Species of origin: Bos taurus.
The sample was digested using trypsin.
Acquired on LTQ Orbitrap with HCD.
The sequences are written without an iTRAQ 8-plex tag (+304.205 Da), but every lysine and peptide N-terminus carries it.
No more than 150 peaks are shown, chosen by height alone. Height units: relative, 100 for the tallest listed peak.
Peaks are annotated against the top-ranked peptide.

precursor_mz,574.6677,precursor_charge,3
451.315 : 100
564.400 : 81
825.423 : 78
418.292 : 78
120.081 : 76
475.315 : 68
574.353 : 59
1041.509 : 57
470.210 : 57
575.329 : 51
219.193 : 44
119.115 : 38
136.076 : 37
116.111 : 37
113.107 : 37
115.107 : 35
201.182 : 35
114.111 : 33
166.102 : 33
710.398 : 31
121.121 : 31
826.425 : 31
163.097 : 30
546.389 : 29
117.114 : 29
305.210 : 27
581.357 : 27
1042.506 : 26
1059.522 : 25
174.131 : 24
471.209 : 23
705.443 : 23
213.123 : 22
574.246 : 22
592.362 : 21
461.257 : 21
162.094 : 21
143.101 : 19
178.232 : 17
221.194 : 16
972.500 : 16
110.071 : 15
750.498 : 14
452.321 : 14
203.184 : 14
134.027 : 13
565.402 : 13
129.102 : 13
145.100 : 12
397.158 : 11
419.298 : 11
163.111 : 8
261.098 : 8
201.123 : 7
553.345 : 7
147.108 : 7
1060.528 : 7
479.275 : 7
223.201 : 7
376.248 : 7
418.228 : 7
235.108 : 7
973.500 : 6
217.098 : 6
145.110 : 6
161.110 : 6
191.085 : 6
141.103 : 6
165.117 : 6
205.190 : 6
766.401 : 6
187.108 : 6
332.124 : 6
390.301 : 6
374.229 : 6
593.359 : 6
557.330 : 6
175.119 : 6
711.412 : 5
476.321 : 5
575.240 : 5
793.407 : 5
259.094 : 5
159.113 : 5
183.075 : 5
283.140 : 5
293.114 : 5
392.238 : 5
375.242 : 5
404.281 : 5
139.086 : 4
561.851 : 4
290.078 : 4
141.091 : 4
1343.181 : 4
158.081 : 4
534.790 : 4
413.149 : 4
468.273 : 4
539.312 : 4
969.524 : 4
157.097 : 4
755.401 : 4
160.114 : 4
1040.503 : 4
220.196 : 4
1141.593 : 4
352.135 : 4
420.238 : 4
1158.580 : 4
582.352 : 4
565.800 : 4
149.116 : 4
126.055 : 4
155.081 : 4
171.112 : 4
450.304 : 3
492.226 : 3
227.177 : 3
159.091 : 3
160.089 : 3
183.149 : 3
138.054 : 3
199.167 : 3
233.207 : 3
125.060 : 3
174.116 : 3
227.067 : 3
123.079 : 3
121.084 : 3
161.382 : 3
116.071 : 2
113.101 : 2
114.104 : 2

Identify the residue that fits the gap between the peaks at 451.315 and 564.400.
Here the gap is 113.085, a match for leucine or isoleucine (L/I) with its residue mass of 113.084.

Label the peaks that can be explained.
m/z 113.107: reporter
m/z 114.104: reporter
m/z 114.111: reporter
m/z 115.107: reporter
m/z 116.111: reporter
m/z 117.114: reporter
m/z 119.115: reporter
m/z 121.121: reporter
m/z 136.076: imm(Y)
m/z 305.210: whole tag
m/z 390.301: a1
m/z 418.292: b1
m/z 419.298: b1 13C
m/z 451.315: y1
m/z 452.321: y1 13C
m/z 546.389: y2-H2O
m/z 564.400: y2
m/z 565.402: y2 13C
m/z 581.357: b2
m/z 710.398: b3
m/z 750.498: y4
m/z 825.423: b4
m/z 826.425: b4 13C
m/z 972.500: b5
m/z 973.500: b5 13C
m/z 1041.509: b6-H2O
m/z 1042.506: b6-H2O 13C
m/z 1059.522: b6
m/z 1060.528: b6 13C

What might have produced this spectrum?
{"LYQ(deam)DFSVLK": "very high"}